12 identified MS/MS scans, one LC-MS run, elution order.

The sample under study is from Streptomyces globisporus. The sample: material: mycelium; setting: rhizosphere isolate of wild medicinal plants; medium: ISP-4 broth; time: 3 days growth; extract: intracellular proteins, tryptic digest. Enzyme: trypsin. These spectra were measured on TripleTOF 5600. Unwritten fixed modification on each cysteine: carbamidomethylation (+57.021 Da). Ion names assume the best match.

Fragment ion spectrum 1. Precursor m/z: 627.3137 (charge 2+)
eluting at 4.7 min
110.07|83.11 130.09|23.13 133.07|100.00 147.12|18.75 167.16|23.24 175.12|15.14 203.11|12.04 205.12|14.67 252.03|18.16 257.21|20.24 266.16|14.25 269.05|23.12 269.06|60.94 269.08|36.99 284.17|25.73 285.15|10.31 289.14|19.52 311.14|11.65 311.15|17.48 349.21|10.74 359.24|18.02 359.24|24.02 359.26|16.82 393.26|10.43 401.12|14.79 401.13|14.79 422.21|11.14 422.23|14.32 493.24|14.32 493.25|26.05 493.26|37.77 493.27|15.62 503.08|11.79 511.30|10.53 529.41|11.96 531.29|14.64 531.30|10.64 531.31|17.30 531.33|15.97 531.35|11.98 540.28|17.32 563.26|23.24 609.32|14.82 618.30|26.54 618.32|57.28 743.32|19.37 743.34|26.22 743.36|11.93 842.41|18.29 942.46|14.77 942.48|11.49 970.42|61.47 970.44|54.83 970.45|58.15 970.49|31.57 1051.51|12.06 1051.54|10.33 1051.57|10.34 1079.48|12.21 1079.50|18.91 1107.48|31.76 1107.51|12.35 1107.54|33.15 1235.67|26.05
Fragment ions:
mz,ion
147.12,y(1)
284.17,y(2)
511.30,y(4)
1051.54,y(9)
743.34,b(7)
842.41,b(8)
970.45,b(9)
1107.51,b(10)
130.09,y(1)-NH3
609.32,y(5)-NH3
942.48,a(9)
618.30,precursor-H2O^2
110.07,H immonium
Candidate: TTGPDRDVQHK, 98%
Backbone bonds with an ion: 5 of 10
Taxon: Streptomyces globisporus
Precursor neutral mass: 1252.613 Da

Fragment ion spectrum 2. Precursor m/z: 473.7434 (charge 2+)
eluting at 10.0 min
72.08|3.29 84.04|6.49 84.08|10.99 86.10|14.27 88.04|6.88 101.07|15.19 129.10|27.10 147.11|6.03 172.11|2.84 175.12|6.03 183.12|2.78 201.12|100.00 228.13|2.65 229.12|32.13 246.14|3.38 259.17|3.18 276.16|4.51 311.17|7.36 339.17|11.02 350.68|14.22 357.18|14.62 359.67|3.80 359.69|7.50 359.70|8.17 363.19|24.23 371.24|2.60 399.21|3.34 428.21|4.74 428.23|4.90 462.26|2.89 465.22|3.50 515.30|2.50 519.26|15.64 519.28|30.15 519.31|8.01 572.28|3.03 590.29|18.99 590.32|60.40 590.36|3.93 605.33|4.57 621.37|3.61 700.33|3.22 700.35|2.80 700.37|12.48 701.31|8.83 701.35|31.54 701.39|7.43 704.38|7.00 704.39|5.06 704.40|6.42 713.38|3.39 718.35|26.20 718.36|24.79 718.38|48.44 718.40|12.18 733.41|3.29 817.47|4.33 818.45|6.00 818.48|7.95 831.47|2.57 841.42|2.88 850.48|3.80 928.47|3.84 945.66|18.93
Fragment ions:
mz,ion
147.11,y(1)
363.19,y(3)
462.26,y(4)
519.28,y(5)
590.32,y(6)
718.38,y(7)
359.69,y(7)^2
831.47,y(8)
229.12,b(2)
357.18,b(3)
428.21,b(4)
129.10,y(1)-H2O
700.37,y(7)-H2O
701.35,y(7)-NH3
350.68,y(7)-H2O^2
339.17,b(3)-H2O
88.04,a(1)
201.12,a(2)
465.22,precursor-NH3^2
84.04,E-H2O immonium
84.08,K-NH3 immonium
86.10,L/I immonium
101.07,Q immonium
Candidate: DLQAGVSEK, 99%
Backbone bonds with an ion: 7 of 8
Precursor neutral mass: 945.472 Da

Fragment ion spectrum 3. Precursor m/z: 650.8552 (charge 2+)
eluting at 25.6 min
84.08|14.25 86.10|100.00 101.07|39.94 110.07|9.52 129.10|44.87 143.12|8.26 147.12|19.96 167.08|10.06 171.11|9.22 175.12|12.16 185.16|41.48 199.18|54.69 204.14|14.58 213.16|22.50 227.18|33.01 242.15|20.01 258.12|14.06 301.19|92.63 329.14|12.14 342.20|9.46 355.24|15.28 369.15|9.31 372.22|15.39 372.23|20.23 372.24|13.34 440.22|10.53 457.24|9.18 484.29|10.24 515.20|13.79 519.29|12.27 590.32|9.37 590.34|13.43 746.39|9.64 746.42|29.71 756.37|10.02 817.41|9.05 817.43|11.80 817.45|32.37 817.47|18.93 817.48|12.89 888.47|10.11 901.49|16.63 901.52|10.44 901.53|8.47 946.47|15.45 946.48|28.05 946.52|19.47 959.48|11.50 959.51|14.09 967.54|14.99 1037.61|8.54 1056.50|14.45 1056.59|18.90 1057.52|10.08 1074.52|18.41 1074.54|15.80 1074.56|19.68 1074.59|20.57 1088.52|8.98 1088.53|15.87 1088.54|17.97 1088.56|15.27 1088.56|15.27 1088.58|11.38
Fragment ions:
mz,ion
147.12,y(1)
204.14,y(2)
301.19,y(3)
372.22,y(4)
519.29,y(5)
590.32,y(6)
746.42,y(8)
817.45,y(9)
946.48,y(10)
1074.56,y(11)
227.18,b(2)
355.24,b(3)
484.29,b(4)
129.10,y(1)-H2O
1057.52,y(11)-NH3
199.18,a(2)
143.12,internal-VA-CO
171.11,internal-VA
84.08,K-NH3 immonium
86.10,L/I immonium
Candidate: ILQEAGVAFAPGK, 90%
Backbone bonds with an ion: 10 of 12
Taxon: Streptomyces globisporus
Precursor neutral mass: 1299.696 Da

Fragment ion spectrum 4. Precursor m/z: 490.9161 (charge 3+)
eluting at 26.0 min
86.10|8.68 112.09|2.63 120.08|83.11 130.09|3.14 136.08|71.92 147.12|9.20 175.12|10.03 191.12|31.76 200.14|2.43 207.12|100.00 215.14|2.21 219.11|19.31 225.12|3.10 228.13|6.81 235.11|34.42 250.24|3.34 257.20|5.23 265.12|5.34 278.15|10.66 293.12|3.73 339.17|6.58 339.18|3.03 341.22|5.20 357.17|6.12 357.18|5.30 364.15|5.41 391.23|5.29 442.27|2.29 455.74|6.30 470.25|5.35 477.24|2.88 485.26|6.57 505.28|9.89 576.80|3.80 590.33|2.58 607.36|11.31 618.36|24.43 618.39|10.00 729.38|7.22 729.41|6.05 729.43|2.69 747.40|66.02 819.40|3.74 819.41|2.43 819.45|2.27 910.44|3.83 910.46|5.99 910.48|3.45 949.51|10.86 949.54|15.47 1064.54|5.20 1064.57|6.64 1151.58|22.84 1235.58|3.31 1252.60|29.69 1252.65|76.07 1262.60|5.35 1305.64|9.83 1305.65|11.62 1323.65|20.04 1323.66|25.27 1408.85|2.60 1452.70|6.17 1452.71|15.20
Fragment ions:
mz,ion
607.36,y(4)
949.51,y(7)
1064.54,y(8)
1151.58,y(9)
1252.65,y(10)
1323.66,y(11)
219.11,b(2)
819.41,y(6)-NH3
1235.58,y(10)-NH3
1305.65,y(11)-H2O
191.12,a(2)
200.14,internal-LN-CO
228.13,internal-LN
86.10,L/I immonium
112.09,R-NH3 immonium
120.08,F immonium
136.08,Y immonium
Candidate: FATSDLNDLYRR, 99%
Backbone bonds with an ion: 6 of 11
Taxon: Streptomyces globisporus
Precursor neutral mass: 1469.726 Da

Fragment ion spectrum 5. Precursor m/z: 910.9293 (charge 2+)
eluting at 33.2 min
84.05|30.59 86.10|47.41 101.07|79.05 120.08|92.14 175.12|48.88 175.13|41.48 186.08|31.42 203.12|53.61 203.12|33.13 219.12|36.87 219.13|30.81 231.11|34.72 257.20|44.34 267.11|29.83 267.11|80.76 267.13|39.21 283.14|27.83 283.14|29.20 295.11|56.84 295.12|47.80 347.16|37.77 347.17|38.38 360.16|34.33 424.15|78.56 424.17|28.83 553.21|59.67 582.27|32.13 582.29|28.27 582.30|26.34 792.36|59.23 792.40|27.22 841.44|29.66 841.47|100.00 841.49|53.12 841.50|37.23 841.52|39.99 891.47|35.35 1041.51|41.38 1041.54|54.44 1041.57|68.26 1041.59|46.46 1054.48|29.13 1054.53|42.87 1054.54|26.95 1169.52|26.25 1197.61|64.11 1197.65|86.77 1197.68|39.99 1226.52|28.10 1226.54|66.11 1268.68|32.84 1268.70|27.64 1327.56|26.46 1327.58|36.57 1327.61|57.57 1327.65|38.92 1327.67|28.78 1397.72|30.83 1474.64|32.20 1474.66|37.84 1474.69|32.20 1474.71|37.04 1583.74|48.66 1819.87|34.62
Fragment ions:
mz,ion
841.47,y(8)
1041.57,y(10)
1197.65,y(12)
1268.68,y(13)
1397.72,y(14)
295.11,b(2)
424.15,b(3)
553.21,b(4)
231.11,b(2)-CH4SO
360.16,b(3)-CH4SO
267.11,a(2)
283.14,internal-PAN
582.29,internal-PANLAD
86.10,L/I immonium
120.08,F immonium
Candidate: M(ox)FEEAGVEAPANLADLK, 90%
Backbone bonds with an ion: 6 of 16
Taxon: Streptomyces globisporus
Precursor neutral mass: 1819.844 Da

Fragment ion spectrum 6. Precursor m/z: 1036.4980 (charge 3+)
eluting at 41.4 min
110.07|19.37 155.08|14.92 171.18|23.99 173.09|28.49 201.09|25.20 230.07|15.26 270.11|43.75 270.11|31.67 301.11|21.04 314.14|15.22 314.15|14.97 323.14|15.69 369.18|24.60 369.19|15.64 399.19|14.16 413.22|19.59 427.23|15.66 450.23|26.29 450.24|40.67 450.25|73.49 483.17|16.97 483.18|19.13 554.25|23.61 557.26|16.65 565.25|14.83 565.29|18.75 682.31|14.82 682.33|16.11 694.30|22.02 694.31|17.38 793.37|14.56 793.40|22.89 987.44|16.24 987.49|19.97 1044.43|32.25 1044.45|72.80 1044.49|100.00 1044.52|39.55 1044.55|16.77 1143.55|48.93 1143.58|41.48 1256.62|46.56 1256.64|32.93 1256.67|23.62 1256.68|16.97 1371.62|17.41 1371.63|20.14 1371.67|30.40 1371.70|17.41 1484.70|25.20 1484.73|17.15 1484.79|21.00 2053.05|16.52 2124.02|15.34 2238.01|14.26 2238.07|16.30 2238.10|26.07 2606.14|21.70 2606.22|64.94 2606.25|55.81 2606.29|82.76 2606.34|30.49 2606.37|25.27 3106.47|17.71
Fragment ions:
mz,ion
450.25,y(4)
694.31,y(6)
793.37,y(7)
1044.49,y(10)
1143.55,y(11)
1256.64,y(12)
1371.67,y(13)
1484.73,y(14)
483.18,b(5)-H2O
173.09,a(2)
270.11,internal-PGD
301.11,internal-ADN
314.15,internal-NAQ
369.18,internal-PGDV
427.23,internal-NAQI
554.25,internal-PGDVNA
110.07,H immonium
Candidate: EAADNPGDVNAQIAAADLDLVGGHVEDAFGR, 90%
Backbone bonds with an ion: 8 of 30
Precursor neutral mass: 3106.472 Da

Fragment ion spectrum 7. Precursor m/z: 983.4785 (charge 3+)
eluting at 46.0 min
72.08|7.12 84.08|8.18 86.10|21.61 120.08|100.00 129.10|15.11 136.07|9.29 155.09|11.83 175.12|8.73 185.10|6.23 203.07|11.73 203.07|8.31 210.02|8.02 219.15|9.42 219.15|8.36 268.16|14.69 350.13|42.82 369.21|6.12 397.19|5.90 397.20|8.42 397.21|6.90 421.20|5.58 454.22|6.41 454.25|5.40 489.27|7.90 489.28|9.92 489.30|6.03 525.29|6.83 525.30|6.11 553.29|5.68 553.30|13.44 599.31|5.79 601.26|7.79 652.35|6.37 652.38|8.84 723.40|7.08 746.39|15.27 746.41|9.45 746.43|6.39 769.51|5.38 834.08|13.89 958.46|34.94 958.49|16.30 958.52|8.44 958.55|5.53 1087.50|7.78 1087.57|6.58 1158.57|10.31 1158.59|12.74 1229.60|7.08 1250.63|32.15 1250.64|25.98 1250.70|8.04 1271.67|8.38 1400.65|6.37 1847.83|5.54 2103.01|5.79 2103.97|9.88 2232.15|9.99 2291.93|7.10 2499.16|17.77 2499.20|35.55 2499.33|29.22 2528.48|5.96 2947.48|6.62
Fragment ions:
mz,ion
175.12,y(1)
489.28,y(5)
746.41,y(7)
958.49,y(9)
1158.57,y(11)
1271.67,y(12)
1250.63,y(24)^2
203.07,b(2)
350.13,b(3)
2499.20,b(24)-H2O
72.08,V immonium
120.08,F immonium
Candidate: SDFVPGLEGVVAFETEIAEPDKEGGSLR, 90%
Backbone bonds with an ion: 9 of 27
Precursor neutral mass: 2947.414 Da

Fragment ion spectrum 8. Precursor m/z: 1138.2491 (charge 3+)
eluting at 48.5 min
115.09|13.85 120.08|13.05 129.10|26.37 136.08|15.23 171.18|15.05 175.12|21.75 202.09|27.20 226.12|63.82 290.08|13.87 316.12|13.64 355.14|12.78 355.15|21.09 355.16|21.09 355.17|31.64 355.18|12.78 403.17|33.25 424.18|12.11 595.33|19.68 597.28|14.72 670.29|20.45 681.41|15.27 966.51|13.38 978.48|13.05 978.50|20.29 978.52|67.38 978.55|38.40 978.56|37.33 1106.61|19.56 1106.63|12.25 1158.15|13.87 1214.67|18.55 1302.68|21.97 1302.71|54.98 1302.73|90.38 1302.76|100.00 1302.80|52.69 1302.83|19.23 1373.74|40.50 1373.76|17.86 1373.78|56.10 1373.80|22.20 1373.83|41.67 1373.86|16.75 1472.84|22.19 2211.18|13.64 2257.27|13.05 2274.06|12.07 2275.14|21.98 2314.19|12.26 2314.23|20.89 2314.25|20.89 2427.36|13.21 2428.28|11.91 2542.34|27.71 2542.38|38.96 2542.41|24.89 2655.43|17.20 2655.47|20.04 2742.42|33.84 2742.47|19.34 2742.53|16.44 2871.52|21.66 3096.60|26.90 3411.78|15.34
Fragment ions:
mz,ion
175.12,y(1)
681.41,y(5)
978.55,y(8)
1106.63,y(9)
1302.76,y(11)
1373.78,y(12)
1472.84,y(13)
966.51,y(17)^2
1158.15,y(21)^2
1214.67,y(22)^2
316.12,b(3)
670.29,b(6)
355.16,internal-PQE
120.08,F immonium
Candidate: SNNPQESIDLGQVVCEIGVAPVKPAEFVIFR, 90%
Backbone bonds with an ion: 12 of 30
Precursor neutral mass: 3411.725 Da

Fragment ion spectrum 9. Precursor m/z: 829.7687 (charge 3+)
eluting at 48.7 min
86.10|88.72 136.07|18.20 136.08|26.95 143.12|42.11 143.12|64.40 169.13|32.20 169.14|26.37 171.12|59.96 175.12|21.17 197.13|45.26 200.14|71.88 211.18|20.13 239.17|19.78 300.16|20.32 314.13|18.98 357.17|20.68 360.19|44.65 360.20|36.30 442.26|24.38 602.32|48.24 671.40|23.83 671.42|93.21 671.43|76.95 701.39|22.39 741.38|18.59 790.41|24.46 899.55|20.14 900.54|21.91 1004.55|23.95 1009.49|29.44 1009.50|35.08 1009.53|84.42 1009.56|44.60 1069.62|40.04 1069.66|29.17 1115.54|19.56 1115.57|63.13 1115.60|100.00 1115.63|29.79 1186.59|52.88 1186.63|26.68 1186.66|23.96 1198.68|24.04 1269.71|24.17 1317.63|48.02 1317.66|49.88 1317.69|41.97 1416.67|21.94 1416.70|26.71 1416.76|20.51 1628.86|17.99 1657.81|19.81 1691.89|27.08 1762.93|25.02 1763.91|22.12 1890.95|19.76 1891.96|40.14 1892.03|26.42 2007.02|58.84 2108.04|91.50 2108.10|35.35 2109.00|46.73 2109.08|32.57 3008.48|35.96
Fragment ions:
mz,ion
1115.60,y(10)
1186.63,y(11)
1317.66,y(12)
1416.76,y(13)
1009.53,y(18)^2
300.16,b(3)
357.17,b(4)
200.14,y(2)-H2O
143.12,a(2)
86.10,L/I immonium
136.07,Y immonium
Candidate: AVEGLPVYLEVMAPMVADRIDAK, 90%
Backbone bonds with an ion: 7 of 22
Taxon: Streptomyces globisporus
Precursor neutral mass: 2486.284 Da

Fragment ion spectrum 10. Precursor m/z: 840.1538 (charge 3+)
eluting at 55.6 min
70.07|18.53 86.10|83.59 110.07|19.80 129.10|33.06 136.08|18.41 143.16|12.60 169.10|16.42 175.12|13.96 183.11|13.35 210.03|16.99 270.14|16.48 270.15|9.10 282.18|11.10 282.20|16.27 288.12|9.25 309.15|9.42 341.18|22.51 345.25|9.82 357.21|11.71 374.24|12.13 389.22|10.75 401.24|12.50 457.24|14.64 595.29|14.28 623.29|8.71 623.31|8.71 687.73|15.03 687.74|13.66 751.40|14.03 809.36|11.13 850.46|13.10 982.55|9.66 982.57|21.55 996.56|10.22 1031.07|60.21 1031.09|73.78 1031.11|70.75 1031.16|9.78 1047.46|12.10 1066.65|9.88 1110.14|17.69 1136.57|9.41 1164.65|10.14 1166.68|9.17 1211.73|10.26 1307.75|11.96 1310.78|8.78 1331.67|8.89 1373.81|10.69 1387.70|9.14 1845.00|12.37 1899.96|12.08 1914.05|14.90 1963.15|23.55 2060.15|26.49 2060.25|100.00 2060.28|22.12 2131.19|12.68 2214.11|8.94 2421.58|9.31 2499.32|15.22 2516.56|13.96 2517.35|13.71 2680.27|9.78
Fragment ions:
mz,ion
374.24,y(3)
1211.73,y(11)
1310.78,y(12)
982.57,y(18)^2
1031.11,y(19)^2
1110.14,y(21)^2
1166.68,y(22)^2
1307.75,b(13)
129.10,y(1)-H2O
357.21,y(3)-NH3
282.18,b(3)-H2O
70.07,P immonium
86.10,L/I immonium
Candidate: VSLSAPPAEEVKVGLQILEALNLK, 90%
Backbone bonds with an ion: 7 of 23
Taxon: Streptomyces globisporus
Precursor neutral mass: 2517.440 Da

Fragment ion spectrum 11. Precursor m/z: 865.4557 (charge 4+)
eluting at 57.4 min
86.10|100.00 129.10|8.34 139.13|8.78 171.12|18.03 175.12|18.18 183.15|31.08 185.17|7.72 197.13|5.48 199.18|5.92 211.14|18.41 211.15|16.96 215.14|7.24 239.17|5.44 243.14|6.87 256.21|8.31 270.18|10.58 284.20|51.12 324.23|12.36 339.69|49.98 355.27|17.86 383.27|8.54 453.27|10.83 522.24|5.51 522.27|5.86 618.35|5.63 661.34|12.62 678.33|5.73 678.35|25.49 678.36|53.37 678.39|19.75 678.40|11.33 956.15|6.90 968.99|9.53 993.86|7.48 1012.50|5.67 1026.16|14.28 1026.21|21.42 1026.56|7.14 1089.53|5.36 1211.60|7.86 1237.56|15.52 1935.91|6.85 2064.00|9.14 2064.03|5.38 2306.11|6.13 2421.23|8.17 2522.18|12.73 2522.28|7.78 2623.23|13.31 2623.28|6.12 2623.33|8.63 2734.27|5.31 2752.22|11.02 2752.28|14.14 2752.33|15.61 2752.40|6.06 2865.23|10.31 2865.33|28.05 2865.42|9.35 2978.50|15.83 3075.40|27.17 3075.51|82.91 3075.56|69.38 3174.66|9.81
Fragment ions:
mz,ion
175.12,y(1)
678.36,y(5)
339.69,y(5)^2
968.99,y(17)^2
1211.60,y(21)^2
956.15,y(25)^3
993.86,y(26)^3
1026.21,y(27)^3
171.12,b(2)
284.20,b(3)
383.27,b(4)
661.34,y(5)-NH3
256.21,a(3)
355.27,a(4)
324.23,internal-PLL
86.10,L/I immonium
Candidate: IGIVPLLETTDELKAADTILDEMLADPSYRR, 90%
Backbone bonds with an ion: 9 of 30
Taxon: Streptomyces globisporus
Precursor neutral mass: 3457.794 Da

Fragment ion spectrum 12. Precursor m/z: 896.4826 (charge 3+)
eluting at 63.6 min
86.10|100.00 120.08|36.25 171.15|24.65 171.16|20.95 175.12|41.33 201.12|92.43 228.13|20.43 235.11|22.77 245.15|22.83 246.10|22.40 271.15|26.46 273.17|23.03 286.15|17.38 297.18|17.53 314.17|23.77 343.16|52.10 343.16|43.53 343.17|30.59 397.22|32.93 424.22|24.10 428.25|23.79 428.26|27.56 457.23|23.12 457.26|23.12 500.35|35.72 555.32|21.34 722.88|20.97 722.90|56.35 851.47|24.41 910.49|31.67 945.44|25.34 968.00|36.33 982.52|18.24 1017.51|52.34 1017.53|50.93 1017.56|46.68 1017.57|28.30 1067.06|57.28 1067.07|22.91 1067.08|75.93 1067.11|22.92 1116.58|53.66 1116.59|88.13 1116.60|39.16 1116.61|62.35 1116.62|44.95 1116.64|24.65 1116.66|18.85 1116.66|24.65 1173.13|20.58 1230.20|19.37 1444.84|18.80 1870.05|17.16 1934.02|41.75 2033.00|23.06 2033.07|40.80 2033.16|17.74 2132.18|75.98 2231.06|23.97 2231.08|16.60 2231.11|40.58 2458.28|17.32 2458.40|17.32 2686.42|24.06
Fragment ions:
mz,ion
500.35,y(4)
722.90,y(12)^2
910.49,y(15)^2
968.00,y(16)^2
1017.53,y(17)^2
1067.07,y(18)^2
1116.60,y(19)^2
1173.13,y(20)^2
343.16,b(4)
555.32,b(6)
201.12,a(2)
228.13,internal-LGG
314.17,internal-VVD
86.10,L/I immonium
120.08,F immonium
Candidate: DLGGIVVVDFIDMVLESNRDLVLR, 90%
Backbone bonds with an ion: 8 of 23
Precursor neutral mass: 2686.426 Da